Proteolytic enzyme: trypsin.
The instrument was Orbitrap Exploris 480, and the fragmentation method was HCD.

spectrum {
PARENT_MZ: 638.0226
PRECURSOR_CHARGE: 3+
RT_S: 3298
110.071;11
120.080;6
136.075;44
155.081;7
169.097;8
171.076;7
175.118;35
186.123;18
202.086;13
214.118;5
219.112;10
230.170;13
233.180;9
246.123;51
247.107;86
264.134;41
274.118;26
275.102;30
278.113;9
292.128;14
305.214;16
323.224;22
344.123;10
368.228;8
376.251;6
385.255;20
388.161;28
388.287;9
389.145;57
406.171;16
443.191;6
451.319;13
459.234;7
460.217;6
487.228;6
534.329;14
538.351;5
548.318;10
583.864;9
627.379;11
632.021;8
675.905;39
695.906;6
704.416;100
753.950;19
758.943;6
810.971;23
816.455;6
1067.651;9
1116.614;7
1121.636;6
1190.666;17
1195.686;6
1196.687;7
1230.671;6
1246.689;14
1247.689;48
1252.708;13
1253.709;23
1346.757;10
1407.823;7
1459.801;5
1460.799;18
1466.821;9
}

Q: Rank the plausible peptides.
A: QYNVGPSVSK[TMTpro]YPLR, 0.99

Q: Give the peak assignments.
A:
* 704.416 = y10++
* 389.145 = b3-NH3+
* 136.075 = Imm-Y
* 264.134 = a2+
* 675.905 = y9++
* 175.118 = y1+
* 275.102 = b2-NH3+
* 388.161 = b3-H2O+
* 274.118 = b2-H2O+
* 810.971 = y12++
* 385.255 = y3+
* 753.950 = y11++
* 186.123 = NV-CO internal
* 406.171 = b3+
* 305.214 = tag ion
* 534.329 = y6++
* 292.128 = b2+
* 627.379 = y8++
* 548.318 = y4+
* 583.864 = y7++
* 278.113 = YN internal
* 1067.651 = y6+
* 368.228 = y3-NH3+
* 632.021 = prec-H2O+++
* 1407.823 = y10+
* 155.081 = GP internal
* 487.228 = b4-H2O+
* 695.906 = y10-NH3++
* 214.118 = NV internal

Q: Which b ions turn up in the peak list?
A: b2 and b3.